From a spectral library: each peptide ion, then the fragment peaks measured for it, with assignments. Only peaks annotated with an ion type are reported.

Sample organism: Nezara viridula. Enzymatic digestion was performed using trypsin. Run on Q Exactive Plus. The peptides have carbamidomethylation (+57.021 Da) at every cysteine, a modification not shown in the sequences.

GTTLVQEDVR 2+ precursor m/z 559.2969
84.045 [123] = imm E-H2O
86.097 [1000] = imm L/I
101.071 [132] = imm Q
131.081 [42] = a2
159.076 [83] = b2
175.119 [185] = y1
242.113 [297] = b3-H2O
260.123 [43] = b3
274.187 [319] = y2
314.205 [47] = int(TLV)
355.197 [110] = b4-H2O
518.257 [48] = y4
646.316 [363] = y5
745.384 [441] = y6
858.469 [94] = y7
Posterior probability: 0.99

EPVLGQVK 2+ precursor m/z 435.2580
70.066 [465] = imm P
72.081 [1000] = imm V
84.045 [172] = imm E-H2O
84.081 [247] = imm K-NH3
86.097 [871] = imm L/I
101.071 [56] = imm Q
102.055 [222] = a1
129.102 [345] = y1-H2O
130.086 [139] = y1-NH3
147.113 [267] = y1
186.087 [112] = int(GQ)
209.091 [272] = b2-H2O
246.180 [120] = y2
431.260 [572] = y4
496.275 [164] = b5
544.344 [362] = y5
643.411 [152] = y6
Posterior probability: 0.99

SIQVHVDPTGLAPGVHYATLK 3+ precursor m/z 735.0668
155.081 [50] = int(PG)
171.113 [35] = int(GL)
173.128 [142] = a2
201.123 [75] = b2
215.139 [18] = int(TL)
237.134 [44] = int(VH)
254.150 [38] = int(PGV)
301.127 [18] = int(HY)
329.181 [123] = b3
352.160 [69] = int(HVD)
361.244 [18] = y3
366.704 [52] = y6++
369.215 [17] = int(PTGL)
390.204 [18] = b7++
391.208 [37] = int(PGVH)
416.238 [20] = y7++
428.249 [41] = b4
432.280 [35] = y4
440.250 [18] = int(PTGLA)
444.749 [46] = y8++
451.229 [18] = int(VHVD)
480.249 [18] = b9-H2O++
484.270 [53] = y9-H2O++
493.276 [816] = y9++
508.760 [148] = b10-H2O++
517.767 [113] = b10++
528.795 [187] = y10++
554.269 [62] = int(PGVHY)
565.308 [133] = b5
574.306 [63] = b11++
595.344 [94] = y5
609.824 [19] = b12++
625.310 [74] = int(PGVHYA)
664.377 [151] = b6
712.894 [35] = y14++
713.396 [40] = y14++ M+1
732.403 [143] = y6
761.392 [17] = b7-H2O
779.401 [275] = b7
831.473 [39] = y7
888.485 [205] = y8
963.494 [20] = b19-H2O++
967.532 [71] = y9-H2O
977.508 [40] = b9
985.545 [1000] = y9
1016.516 [87] = b10-H2O
1034.525 [536] = b10
1056.577 [150] = y10
1147.609 [179] = b11
1218.646 [242] = b12
1226.686 [36] = y12
Posterior probability: 0.99

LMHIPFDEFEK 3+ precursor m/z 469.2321
102.055 [64] = imm E
104.053 [60] = imm M
110.071 [380] = imm H
120.081 [1000] = imm F
129.102 [210] = y1-H2O
130.086 [121] = y1-NH3
147.113 [311] = y1
183.148 [51] = int(IP-CO)
211.143 [55] = int(IP)
217.135 [167] = a2
223.154 [99] = int(HI-CO)
245.077 [142] = int(DE)
249.123 [45] = int(EF-CO)
251.149 [53] = int(HI)
258.145 [113] = y2-H2O
269.107 [215] = int(MH)
276.155 [125] = y2
277.117 [48] = int(EF)
360.155 [49] = int(PFD)
382.190 [797] = b3
392.144 [52] = int(FDE)
423.220 [198] = y3
456.210 [127] = y7++
479.239 [110] = int(MHIP)
495.273 [239] = b4
534.257 [101] = y4-H2O
552.265 [140] = y4
592.326 [113] = b5
667.291 [436] = y5
765.306 [39] = int(PFDEFE)
814.358 [133] = y6
911.415 [236] = y7
Posterior probability: 0.99

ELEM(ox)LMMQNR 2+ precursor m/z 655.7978
102.055 [234] = a1
175.120 [179] = y1
215.139 [555] = a2
225.123 [157] = b2-H2O
243.133 [172] = b2
289.161 [211] = y2
354.166 [287] = b3-H2O
390.168 [111] = int(LEM(ox))
417.220 [408] = y3
501.200 [546] = b4-H2O
531.233 [115] = y4-NH3
548.261 [923] = y4
614.281 [167] = b5-H2O
623.799 [138] = parent-CH4SO++
679.299 [1000] = y5
792.383 [730] = y6
939.416 [277] = y7
1004.458 [176] = y8-CH4SO
1068.468 [176] = y8
Posterior probability: 0.99

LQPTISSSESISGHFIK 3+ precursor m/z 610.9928
129.102 [118] = y1-H2O
147.113 [178] = y1
225.123 [432] = b2-NH3
242.149 [962] = b2
260.196 [135] = y2
294.180 [265] = int(PTI-H2O)
312.190 [126] = int(PTI)
399.224 [126] = int(PTIS)
407.266 [138] = y3
530.609 [140] = y15+++
601.345 [165] = y5
639.820 [221] = y12++
688.376 [542] = y6
696.361 [202] = y13++
795.411 [1000] = y15++
801.465 [145] = y7
1017.537 [174] = y9
1104.566 [233] = y10
1191.595 [270] = y11
1278.631 [612] = y12
1391.716 [231] = y13
Posterior probability: 0.99